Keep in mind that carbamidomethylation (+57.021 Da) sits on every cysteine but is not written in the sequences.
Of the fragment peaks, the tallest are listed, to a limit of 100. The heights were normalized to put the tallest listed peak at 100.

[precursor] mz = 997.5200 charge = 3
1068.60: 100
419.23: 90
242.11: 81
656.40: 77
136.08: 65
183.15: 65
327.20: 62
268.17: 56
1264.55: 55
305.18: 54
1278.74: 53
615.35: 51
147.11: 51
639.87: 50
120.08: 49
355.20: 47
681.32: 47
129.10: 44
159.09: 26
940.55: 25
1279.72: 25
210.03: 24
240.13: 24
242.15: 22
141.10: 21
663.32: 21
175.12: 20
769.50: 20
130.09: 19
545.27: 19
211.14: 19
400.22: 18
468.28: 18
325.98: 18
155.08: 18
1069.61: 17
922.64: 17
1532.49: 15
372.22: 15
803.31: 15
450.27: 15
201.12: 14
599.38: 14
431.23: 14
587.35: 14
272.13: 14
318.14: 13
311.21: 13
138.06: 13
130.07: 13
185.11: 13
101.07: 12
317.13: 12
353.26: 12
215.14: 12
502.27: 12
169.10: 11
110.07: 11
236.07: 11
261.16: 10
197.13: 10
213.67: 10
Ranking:
1. SALGAMGQWQLEVGDPAPLGAGNLGPELIK isolated at M+1, 60%
2. another sequence or form, 40%
Explained peaks:
m/z 147.11: y1+
m/z 599.38: y5+
m/z 656.40: y6+
m/z 940.55: y9+
m/z 1068.60: y11+
m/z 1278.74: y13+
m/z 639.87: y13++
m/z 400.22: b5+
m/z 129.10: y1-H2O+
m/z 130.09: y1-NH3+
m/z 372.22: a5+
m/z 242.15: int(ALG)
m/z 268.17: int(PLG)
m/z 101.07: imm Q
m/z 159.09: imm W

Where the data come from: Taxon: Homo sapiens. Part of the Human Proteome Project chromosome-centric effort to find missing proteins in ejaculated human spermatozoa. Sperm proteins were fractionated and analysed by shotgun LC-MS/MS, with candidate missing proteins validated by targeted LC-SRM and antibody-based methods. Conditions of this sample: material: ejaculated spermatozoa. Enzyme used for proteolysis: trypsin. Fragmentation technique: HCD.